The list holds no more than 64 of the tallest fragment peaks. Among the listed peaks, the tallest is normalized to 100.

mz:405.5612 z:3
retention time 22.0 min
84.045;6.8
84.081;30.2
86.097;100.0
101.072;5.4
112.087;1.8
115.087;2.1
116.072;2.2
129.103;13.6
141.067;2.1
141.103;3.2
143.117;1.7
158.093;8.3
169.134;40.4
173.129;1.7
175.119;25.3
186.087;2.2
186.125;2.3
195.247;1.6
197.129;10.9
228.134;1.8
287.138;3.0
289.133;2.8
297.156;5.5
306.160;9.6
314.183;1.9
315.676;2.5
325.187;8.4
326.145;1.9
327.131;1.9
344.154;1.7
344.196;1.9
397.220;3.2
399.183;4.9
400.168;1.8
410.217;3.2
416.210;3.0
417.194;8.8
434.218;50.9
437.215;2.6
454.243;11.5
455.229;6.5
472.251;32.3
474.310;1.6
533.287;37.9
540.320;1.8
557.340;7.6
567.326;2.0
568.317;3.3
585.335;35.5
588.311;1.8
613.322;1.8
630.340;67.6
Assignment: KGQTGLPVQMR [confident, 99%]
Mods: none; Calculated monoisotopic mass: 1213.6601 Da; Explained intensity: 90%; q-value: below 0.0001; Residues whose order the peaks leave open: K1-G2, T4-G5
Identified fragments:
| m/z | ion |
|---|---|
| 84.045 | imm(Q-NH3) |
| 84.081 | imm(K-NH3) |
| 86.097 | imm(L/I) |
| 101.072 | imm(Q) |
| 112.087 | imm(R-NH3) |
| 158.093 | y1-NH3 |
| 169.134 | int(PV-CO) |
| 175.119 | y1 |
| 186.087 | int(GQ) |
| 186.125 | b2 |
| 197.129 | int(PV) |
| 228.134 | int(VQ) |
| 287.138 | int(GQT) |
| 289.133 | y2-NH3 |
| 297.156 | b3-NH3 |
| 306.160 | y2 |
| 314.183 | b3 |
| 315.676 | y5++ |
| 325.187 | int(PVQ) |
| 344.154 | int(GQTG) |
| 397.220 | b4-H2O |
| 416.210 | y3-H2O |
| 417.194 | y3-NH3 |
| 434.218 | y3 |
| 454.243 | b5-H2O |
| 455.229 | b5-NH3 |
| 472.251 | b5 |
| 533.287 | y4 |
| 557.340 | a6 |
| 567.326 | b6-H2O |
| 585.335 | b6 |
| 630.340 | y5 |

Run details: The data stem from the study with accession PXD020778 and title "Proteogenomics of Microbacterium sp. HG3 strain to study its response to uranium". The origin of the sample is Microbacterium sp. Sample details: strain: HG3. Protein digestion was performed with trypsin. MS used: Q Exactive HF.